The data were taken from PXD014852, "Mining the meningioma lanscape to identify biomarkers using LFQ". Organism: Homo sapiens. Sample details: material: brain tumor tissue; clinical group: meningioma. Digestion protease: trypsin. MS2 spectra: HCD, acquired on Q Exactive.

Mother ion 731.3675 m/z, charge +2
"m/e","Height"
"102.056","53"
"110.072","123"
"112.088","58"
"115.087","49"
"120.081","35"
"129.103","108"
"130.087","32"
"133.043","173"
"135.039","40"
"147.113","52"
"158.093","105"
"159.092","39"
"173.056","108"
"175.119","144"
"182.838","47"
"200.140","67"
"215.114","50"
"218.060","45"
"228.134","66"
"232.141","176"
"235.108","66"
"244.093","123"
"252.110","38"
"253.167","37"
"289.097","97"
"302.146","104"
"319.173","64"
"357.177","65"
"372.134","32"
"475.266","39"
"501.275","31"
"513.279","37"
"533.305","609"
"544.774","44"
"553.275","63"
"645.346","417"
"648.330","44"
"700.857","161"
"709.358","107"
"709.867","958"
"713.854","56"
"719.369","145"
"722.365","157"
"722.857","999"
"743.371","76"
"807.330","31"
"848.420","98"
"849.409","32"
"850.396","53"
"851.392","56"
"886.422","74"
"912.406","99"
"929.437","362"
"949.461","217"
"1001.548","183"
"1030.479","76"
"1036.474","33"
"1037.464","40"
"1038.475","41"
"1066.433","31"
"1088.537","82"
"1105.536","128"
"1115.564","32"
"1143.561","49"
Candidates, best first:
#1 (+43.01)-EALRTEADTISGR (90%)
Elemental formula: C58H100N20O24 | Theoretical neutral mass: 1460.7219 Da | Mass error: -1.0 ppm | Share of listed intensity explained: 58% | Cleavages seen: 12 of 12 | Observed mass: 1460.720 Da | Order taken from the database: none
Fragment ions: y1 175.119, y2 232.141, y3 319.173, y5 533.305, y6 648.330, y7 719.369, y8 848.420, y9 949.461, y12(2+) 645.346, b1 173.056, b2 244.093, b3 357.177, b4 513.279, b6 743.371, b8 929.437, b9 1030.479, b10 1143.561, y1-NH3 158.093, y2-NH3 215.114, y3-NH3 302.146, y10-NH3 1088.537, y10-NH3(2+) 544.774, b8-NH3 912.406, prec-H2O(2+) 722.365, prec-NH3(2+) 722.857, immonium E 102.056, immonium R-NH3 112.088